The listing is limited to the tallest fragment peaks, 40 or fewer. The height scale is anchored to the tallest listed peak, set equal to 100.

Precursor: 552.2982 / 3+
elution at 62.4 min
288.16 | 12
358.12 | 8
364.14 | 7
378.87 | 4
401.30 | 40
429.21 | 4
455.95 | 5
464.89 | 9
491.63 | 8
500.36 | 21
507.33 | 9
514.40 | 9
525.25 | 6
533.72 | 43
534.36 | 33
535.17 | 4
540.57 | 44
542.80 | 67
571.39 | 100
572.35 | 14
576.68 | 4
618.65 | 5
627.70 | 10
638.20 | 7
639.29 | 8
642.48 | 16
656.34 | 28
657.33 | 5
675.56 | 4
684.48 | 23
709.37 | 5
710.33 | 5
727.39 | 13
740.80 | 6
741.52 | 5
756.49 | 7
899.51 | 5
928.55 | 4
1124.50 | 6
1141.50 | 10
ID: QLDEGLAGDNAGLLLR [99%]
Calculated monoisotopic mass: 1653.8686 Da; Precursor error: +2.5 ppm; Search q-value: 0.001; Order taken from the database: Q1-L6, G8-D9
Marked peaks:
571.39,y5
542.80,b11^2+
533.72,b11-18^2+
401.30,y3
656.34,b6
684.48,b14^2+
500.36,y10^2+
642.48,y6
572.35,y5 iso1
727.39,b7
288.16,y2
627.70,b13^2+
1141.50,b12
514.40,y4
464.89,y9^2+
507.33,b10^2+
639.29,b6-17
756.49,y7
740.80,b15^2+
525.25,b5-18
1124.50,b12-17
657.33,b6 iso1
455.95,y9-18^2+
709.37,b7-18
899.51,b9
378.87,y7^2+
675.56,b14-18^2+
928.55,y9

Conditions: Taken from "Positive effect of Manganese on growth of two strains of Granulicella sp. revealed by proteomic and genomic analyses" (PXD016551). The biological source of the sample is Granulicella sp. Conditions of this sample: strain: 5B5; genome: CP046444; material: cells (cytosolic protein extract); time: day 4 of growth; medium: PSYL5 medium. The peptides result from digestion with trypsin. MS instrument: LTQ Orbitrap Velos | fragmentation: CID. MS2 resolution: low (0.5 m/z tolerance).